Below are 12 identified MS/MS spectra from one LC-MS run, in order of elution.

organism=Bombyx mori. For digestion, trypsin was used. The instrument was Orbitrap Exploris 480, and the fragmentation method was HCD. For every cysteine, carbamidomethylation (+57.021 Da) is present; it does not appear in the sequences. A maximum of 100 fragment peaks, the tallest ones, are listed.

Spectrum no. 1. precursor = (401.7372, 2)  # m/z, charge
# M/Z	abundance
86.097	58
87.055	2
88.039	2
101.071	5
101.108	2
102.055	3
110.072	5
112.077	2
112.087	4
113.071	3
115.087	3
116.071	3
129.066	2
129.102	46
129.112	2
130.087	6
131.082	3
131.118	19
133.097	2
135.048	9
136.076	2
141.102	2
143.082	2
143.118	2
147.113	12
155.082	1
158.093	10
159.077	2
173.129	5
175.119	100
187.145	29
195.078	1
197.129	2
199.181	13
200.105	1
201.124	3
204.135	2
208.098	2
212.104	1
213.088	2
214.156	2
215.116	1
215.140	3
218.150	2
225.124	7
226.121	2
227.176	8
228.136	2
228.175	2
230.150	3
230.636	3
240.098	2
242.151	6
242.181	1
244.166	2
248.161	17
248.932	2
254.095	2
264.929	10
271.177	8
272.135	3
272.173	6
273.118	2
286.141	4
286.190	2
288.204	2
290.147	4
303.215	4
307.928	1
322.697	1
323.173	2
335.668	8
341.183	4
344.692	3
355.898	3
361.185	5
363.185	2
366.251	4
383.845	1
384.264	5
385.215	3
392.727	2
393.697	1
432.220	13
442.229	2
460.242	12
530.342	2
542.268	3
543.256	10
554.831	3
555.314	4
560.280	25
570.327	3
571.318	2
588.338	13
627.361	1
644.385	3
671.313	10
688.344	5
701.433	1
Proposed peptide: TIKPDTK (0.99)
Ion assignments: imm(L/I) at 86.097, imm(D) at 88.039, imm(K) at 101.108, y1-H2O at 129.102, y1-NH3 at 130.087, y1 at 147.113, a2 at 187.145, b2-H2O at 197.129, b2 at 215.140, y2-H2O at 230.150, y2 at 248.161, internal KPD at 341.183, y3 at 363.185, y4-H2O at 442.229, y4 at 460.242, b5 at 555.314, y5-H2O at 570.327, y5 at 588.338

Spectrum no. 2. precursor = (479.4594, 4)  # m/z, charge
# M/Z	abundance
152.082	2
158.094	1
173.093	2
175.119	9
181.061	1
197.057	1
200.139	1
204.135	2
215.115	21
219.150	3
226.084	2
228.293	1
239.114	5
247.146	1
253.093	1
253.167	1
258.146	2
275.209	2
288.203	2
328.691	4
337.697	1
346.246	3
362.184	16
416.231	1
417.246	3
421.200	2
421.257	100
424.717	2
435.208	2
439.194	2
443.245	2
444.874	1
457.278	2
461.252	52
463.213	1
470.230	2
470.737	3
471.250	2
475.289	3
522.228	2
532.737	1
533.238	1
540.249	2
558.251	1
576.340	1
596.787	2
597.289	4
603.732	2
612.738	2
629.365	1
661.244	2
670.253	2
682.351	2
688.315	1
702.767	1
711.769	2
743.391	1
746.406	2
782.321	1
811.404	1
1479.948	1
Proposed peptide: HTAETMEHDGDDTEAKK (0.90)
Ion assignments: b2 at 239.114, y2 at 275.209, y3 at 346.246, b4 at 439.194, y4-H2O at 457.278, y4 at 475.289, b5-H2O at 522.228, b5 at 540.249, y10^2+ at 558.251, y5 at 576.340, b11-H2O^2+ at 603.732, b11^2+ at 612.738, b12-H2O^2+ at 661.244, b12^2+ at 670.253, b13-H2O^2+ at 711.769, b7-H2O at 782.321

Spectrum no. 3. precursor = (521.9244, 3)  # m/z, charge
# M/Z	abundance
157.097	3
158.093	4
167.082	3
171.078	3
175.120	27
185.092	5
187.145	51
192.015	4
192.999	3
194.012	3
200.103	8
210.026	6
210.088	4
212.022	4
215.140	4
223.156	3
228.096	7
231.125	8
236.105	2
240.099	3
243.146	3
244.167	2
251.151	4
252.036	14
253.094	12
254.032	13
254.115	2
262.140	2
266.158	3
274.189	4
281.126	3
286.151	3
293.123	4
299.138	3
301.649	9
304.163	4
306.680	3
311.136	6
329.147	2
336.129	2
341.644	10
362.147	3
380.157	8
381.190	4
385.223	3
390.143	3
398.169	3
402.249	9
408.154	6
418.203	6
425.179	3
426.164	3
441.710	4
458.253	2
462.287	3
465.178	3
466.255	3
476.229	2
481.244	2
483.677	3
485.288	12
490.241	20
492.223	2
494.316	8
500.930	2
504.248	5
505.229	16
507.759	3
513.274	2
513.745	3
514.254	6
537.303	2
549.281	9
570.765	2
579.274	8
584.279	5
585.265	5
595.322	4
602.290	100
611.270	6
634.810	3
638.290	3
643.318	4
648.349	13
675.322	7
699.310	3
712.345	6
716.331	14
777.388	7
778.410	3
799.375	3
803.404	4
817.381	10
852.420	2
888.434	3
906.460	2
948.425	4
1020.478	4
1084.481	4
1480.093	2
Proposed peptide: TIKHDQEYM(+15.99)QVR (0.99)
Ion assignments: y1-NH3 at 158.093, y1 at 175.120, a2 at 187.145, b2 at 215.140, y2 at 274.189, internal KHD at 381.190, y3-NH3 at 385.223, y3 at 402.249, b7-NH3^2+ at 418.203, b4-H2O at 462.287, y7-H2O^2+ at 476.229, y4-CH4SO at 485.288, y4 at 549.281, y9-CH4SO^2+ at 579.274, b5 at 595.322, y9^2+ at 611.270, y10-CH4SO^2+ at 643.318, y5-CH4SO at 648.349, y10^2+ at 675.322, y5 at 712.345, y6-CH4SO at 777.388, b7 at 852.420, y8-CH4SO at 1020.478, y8 at 1084.481

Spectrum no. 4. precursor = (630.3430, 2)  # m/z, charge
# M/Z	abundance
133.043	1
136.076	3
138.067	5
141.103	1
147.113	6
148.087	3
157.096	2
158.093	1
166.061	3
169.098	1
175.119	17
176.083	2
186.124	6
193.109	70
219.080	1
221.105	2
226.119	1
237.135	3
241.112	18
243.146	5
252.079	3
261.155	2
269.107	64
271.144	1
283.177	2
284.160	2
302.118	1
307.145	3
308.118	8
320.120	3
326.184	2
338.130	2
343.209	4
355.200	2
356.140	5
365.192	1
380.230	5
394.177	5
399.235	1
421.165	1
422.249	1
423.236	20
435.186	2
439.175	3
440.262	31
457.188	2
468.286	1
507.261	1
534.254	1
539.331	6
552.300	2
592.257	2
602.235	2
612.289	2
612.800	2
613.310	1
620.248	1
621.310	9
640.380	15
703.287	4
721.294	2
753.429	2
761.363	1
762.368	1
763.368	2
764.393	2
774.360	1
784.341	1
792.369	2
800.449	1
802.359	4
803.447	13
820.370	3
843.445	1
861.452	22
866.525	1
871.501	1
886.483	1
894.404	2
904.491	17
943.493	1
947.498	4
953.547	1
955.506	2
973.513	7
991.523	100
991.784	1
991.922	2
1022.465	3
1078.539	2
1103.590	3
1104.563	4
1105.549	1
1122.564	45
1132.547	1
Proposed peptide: GVGGKPGSLISCK (0.90)
Ion assignments: imm(C(cam)) at 133.043, y1 at 147.113, b2 at 157.096, a3 at 186.124, a4 at 243.146, b4 at 271.144, y2 at 307.145, y3 at 394.177, b5 at 399.235, y4 at 507.261, y11^2+ at 552.300, b9 at 753.429, y7 at 764.393, y8-H2O at 843.445, y8 at 861.452, b11 at 953.547, y11 at 1103.590
Further peaks fit a co-eluting peptide: HMSTYTVPPAR, 2+, precursor 630.31. Ions: y1 at 175.119, b2 at 269.107, y3 at 343.209, b3 at 356.140, y4 at 440.262, b4 at 457.188, y5 at 539.331, b5 at 620.248, y6 at 640.380, y7 at 803.447, b7 at 820.370, y8 at 904.491, y9 at 991.523, y10 at 1122.564

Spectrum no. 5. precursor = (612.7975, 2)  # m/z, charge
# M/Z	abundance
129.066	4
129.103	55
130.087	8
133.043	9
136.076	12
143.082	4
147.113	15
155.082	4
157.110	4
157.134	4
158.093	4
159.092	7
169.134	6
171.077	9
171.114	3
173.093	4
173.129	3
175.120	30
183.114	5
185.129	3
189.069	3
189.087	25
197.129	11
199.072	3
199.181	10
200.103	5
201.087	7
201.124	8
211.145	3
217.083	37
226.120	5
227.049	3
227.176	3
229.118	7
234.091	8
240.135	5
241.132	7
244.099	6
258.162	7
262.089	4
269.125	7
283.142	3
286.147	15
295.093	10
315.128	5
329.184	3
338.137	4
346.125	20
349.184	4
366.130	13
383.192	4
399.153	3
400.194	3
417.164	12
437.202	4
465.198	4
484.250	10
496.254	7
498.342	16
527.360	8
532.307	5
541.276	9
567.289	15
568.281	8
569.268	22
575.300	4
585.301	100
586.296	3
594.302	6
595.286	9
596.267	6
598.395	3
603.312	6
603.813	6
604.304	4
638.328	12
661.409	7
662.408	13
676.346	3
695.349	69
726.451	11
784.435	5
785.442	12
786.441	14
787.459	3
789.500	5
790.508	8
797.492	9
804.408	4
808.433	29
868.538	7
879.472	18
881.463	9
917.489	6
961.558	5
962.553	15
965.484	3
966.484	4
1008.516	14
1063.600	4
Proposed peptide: SEEALGAAFSSR (0.99)
Ion assignments: y1-H2O at 157.110, y1-NH3 at 158.093, y1 at 175.120, a2 at 189.087, b2-H2O at 199.072, internal GAA at 200.103, b2 at 217.083, b3 at 346.125, y3 at 349.184, b4-H2O at 399.153, b4 at 417.164, y4 at 496.254, y5 at 567.289, y6 at 638.328, y7 at 695.349, y8 at 808.433, y9 at 879.472, y10 at 1008.516
Further peaks fit a co-eluting peptide: LDGAAAGAAPVLAK, 2+, precursor 612.85. Ions: y1 at 147.113, b2 at 229.118, y5 at 527.360, y6 at 598.395, y8 at 726.451, y9 at 797.492

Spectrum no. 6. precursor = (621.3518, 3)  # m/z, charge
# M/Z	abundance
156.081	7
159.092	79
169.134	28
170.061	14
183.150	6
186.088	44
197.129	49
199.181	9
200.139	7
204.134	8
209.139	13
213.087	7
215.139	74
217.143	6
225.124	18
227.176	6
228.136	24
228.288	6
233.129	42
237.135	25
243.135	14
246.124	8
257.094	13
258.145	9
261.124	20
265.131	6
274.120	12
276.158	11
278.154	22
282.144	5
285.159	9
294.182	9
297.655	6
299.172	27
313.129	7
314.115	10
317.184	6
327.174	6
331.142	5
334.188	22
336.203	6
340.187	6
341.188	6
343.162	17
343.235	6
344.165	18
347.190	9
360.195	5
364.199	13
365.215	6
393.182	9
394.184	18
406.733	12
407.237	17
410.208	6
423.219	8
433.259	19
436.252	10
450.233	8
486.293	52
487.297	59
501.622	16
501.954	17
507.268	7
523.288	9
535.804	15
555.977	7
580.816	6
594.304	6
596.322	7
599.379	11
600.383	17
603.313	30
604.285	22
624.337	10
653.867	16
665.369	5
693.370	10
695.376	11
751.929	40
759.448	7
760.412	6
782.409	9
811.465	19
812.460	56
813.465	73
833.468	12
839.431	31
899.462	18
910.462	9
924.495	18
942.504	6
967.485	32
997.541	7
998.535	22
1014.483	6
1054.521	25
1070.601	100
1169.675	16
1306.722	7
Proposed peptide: VPYPVHVPVDRPYPVK (0.90)
Ion assignments: a2 at 169.134, b2 at 197.129, y3 at 343.235, b6^2+ at 347.190, b3 at 360.195, b8-H2O^2+ at 436.252, y13^3+ at 501.622, y13^3+ M+1 at 501.954, y9^2+ at 535.804, y14^3+ at 555.977, y11^2+ at 653.867, b6 at 693.370, y13^2+ at 751.929, y6 at 759.448, b13^2+ at 760.412, y14^2+ at 833.468, y9 at 1070.601, y10 at 1169.675, y11 at 1306.722

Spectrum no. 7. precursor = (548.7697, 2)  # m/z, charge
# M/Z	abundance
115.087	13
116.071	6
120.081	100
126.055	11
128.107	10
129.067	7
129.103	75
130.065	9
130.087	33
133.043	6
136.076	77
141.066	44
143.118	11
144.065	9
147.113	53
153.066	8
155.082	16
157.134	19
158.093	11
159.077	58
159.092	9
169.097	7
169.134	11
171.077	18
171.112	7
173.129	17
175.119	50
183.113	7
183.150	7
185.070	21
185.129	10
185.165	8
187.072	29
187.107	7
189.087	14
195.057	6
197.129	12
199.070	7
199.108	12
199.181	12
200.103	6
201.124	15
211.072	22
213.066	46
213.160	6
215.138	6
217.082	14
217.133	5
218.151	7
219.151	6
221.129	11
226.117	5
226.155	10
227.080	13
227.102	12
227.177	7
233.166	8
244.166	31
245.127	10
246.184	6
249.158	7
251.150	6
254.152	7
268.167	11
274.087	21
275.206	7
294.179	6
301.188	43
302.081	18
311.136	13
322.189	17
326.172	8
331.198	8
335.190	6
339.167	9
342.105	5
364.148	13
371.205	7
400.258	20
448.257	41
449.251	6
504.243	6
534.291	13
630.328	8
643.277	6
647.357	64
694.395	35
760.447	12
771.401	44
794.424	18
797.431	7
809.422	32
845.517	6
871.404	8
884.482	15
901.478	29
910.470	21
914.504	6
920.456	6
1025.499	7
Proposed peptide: ADTDFVFGPK (0.99)
Ion assignments: imm(F) at 120.081, y1-H2O at 129.103, y1-NH3 at 130.087, y1 at 147.113, a2 at 159.077, b2 at 187.072, y2-H2O at 226.155, y2 at 244.166, y3 at 301.188, y4 at 448.257, y9-H2O^2+ at 504.243, y6 at 694.395, y7 at 809.422, y8 at 910.470, y9 at 1025.499

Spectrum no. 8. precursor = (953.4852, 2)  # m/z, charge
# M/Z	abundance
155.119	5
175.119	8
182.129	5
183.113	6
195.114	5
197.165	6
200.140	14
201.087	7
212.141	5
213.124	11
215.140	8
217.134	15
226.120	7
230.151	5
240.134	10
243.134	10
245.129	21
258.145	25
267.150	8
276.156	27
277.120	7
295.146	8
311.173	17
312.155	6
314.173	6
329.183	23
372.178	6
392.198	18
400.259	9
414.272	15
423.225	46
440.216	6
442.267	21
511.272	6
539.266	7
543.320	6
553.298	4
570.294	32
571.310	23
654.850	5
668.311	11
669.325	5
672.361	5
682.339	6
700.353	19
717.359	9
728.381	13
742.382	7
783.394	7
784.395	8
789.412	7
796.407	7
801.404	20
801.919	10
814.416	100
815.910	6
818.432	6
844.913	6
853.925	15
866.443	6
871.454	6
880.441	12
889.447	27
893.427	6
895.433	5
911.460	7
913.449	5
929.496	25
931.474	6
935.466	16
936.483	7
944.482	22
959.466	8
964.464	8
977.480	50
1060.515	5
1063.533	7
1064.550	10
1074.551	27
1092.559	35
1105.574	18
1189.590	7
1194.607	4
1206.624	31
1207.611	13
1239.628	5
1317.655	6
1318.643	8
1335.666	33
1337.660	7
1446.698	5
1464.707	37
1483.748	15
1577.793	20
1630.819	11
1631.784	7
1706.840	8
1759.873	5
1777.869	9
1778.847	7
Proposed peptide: KAELEETKYPFFFEK (0.99)
Ion assignments: b2-H2O at 182.129, b2-NH3 at 183.113, b2 at 200.140, internal AE at 201.087, internal TK-H2O at 212.141, internal EL-CO at 215.140, internal PF-CO at 217.134, internal TK at 230.151, internal EL at 243.134, internal PF at 245.129, y2-H2O at 258.145, internal FF-CO at 267.150, y2 at 276.156, internal FE at 277.120, internal FF at 295.146, b3-H2O at 311.173, b3-NH3 at 312.155, internal AEL at 314.173, b3 at 329.183, internal ELE at 372.178, b7-H2O^2+ at 392.198, a4 at 414.272, y3 at 423.225, b4 at 442.267, internal PFFF at 539.266, y4 at 570.294, b5 at 571.310, internal PFFFE at 668.311, a6 at 672.361, b6-H2O at 682.339, b6 at 700.353, y5 at 717.359, b12^2+ at 742.382, b7-H2O at 783.394, y6-H2O at 796.407, b7 at 801.404, y6 at 814.416, b13^2+ at 815.910, y13-H2O^2+ at 844.913, y13^2+ at 853.925, b14^2+ at 880.441, y14^2+ at 889.447, b8 at 929.496, prec-H2O^2+ at 944.482, y7-H2O at 959.466, y7 at 977.480, b9-H2O at 1074.551, b9 at 1092.559, y8 at 1105.574, y9 at 1206.624, y10-H2O at 1317.655, y10 at 1335.666, y11-H2O at 1446.698, y11 at 1464.707, b12 at 1483.748, y12 at 1577.793, b13 at 1630.819, y13 at 1706.840, b14 at 1759.873, y14 at 1777.869

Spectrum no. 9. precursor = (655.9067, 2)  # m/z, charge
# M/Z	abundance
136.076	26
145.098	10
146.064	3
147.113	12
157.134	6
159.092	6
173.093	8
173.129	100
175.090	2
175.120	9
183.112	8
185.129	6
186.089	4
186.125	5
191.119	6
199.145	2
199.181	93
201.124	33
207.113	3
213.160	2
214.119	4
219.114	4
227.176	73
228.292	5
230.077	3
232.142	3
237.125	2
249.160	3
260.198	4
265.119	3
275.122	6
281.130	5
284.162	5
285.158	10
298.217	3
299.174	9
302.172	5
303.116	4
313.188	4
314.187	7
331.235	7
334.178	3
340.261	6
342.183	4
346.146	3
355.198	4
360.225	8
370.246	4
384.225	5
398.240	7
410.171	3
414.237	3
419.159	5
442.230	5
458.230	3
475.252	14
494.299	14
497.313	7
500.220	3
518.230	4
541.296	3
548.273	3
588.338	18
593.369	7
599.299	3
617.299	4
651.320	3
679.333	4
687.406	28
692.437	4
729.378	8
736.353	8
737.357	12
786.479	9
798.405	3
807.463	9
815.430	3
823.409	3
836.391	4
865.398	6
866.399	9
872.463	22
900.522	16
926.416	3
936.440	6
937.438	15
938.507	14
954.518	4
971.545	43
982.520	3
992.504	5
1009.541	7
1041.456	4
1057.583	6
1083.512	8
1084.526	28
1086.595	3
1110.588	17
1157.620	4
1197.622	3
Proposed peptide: LIIANVVIDNVK (0.99)
Ion assignments: y1 at 147.113, a2 at 199.181, b2 at 227.176, internal ANV at 285.158, internal IAN at 299.174, internal NVV at 313.188, b3 at 340.261, y3 at 360.225, internal ANVV at 384.225, internal IANV at 398.240, internal VIDN at 442.230, y4-NH3 at 458.230, y4 at 475.252, y5 at 588.338, y6 at 687.406, y7 at 786.479, y8 at 900.522
Further peaks fit a co-eluting peptide: IIFAEGNFWGR, 2+, precursor 655.34. Ions: y1 at 175.120, y2 at 232.142, y5 at 679.333, y6 at 736.353, y7 at 865.398, y8 at 936.440

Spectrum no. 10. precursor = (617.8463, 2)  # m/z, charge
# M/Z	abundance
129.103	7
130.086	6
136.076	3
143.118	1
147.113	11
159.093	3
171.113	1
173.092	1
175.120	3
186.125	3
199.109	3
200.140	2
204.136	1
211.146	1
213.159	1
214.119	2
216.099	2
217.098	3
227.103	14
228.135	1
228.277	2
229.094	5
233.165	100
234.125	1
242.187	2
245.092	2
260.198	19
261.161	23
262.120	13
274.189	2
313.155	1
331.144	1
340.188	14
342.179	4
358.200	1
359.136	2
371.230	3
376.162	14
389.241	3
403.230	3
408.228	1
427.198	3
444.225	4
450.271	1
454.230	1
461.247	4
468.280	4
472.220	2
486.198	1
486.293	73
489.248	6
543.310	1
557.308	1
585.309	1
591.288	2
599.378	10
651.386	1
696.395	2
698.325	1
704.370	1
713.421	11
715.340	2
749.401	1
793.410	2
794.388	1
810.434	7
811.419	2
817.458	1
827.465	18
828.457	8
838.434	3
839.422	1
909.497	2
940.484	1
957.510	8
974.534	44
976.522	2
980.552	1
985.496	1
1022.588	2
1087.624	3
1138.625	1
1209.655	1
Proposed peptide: FIFNNLPELK (0.99)
Ion assignments: y1-H2O at 129.103, y1-NH3 at 130.086, y1 at 147.113, internal PE-CO at 199.109, internal NL-CO at 200.140, internal LP at 211.146, internal PE at 227.103, internal NL at 228.135, internal NN at 229.094, a2 at 233.165, internal FN-CO at 234.125, y2-H2O at 242.187, y2 at 260.198, b2 at 261.161, internal FN at 262.120, internal LPE at 340.188, internal NNL at 342.179, y3-H2O at 371.230, internal FNN at 376.162, y3 at 389.241, b3 at 408.228, internal NLPE at 454.230, y4-H2O at 468.280, y4 at 486.293, internal IFNN at 489.248, y5 at 599.378, y6-NH3 at 696.395, y6 at 713.421, b6 at 749.401, y7-NH3 at 810.434, y7 at 827.465, y8-NH3 at 957.510, y8 at 974.534, y9 at 1087.624

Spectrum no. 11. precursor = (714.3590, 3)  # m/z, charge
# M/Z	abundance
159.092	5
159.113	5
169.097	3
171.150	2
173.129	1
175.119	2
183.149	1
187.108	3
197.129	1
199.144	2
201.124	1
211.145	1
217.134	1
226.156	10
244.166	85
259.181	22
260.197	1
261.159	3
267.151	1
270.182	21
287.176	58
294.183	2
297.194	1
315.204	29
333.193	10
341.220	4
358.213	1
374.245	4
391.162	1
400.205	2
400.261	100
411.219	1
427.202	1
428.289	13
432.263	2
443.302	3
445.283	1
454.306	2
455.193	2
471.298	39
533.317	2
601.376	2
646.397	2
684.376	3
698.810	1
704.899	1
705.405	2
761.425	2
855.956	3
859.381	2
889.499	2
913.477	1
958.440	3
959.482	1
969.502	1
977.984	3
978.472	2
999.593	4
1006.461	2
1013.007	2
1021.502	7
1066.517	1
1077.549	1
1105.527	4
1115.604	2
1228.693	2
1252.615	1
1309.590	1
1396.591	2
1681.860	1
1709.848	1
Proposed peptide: VSEDERLEFFQDLTVWK (0.90)
Ion assignments: imm(W) at 159.092, a2 at 159.113, b2-H2O at 169.097, b2 at 187.108, y2 at 333.193, y3 at 432.263, y4 at 533.317, y5 at 646.397, y6 at 761.425, y13^2+ at 855.956, y7 at 889.499, y14^2+ at 913.477, b8 at 958.440, y15^2+ at 977.984, y16-NH3^2+ at 1013.007, y16^2+ at 1021.502, b9 at 1105.527, b10 at 1252.615

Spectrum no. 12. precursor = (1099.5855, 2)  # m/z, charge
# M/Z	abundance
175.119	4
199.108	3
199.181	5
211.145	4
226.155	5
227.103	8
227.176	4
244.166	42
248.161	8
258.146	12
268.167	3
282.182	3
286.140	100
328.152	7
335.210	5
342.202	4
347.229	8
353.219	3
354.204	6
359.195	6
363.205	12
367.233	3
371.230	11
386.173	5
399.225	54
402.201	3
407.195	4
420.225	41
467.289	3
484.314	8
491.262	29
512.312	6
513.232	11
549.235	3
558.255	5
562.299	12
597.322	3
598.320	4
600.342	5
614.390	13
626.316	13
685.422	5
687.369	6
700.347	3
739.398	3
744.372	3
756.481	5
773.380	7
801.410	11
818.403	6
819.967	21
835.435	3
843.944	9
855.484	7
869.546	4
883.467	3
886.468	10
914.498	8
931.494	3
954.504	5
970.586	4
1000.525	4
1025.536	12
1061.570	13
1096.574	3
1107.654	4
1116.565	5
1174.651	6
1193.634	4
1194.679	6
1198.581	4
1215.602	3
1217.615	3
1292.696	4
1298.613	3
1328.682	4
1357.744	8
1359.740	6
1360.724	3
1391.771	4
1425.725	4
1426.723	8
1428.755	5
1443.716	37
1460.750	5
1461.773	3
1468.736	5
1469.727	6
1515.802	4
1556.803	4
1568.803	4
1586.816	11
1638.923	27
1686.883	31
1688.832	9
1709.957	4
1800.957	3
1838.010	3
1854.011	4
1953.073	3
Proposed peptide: DGIILPETGQIFINSGAIDPK (0.99)
Ion assignments: y2-H2O at 226.155, y2 at 244.166, a3 at 258.146, b3 at 286.140, internal PET at 328.152, y3 at 359.195, a4 at 371.230, b4 at 399.225, a5 at 484.314, b5 at 512.312, internal PETGQ at 513.232, y6 at 600.342, internal PETGQI at 626.316, y7 at 687.369, y8 at 801.410, y16-NH3^2+ at 835.435, y16^2+ at 843.944, y9 at 914.498, y10 at 1061.570, y11 at 1174.651, y13 at 1359.740, y16 at 1686.883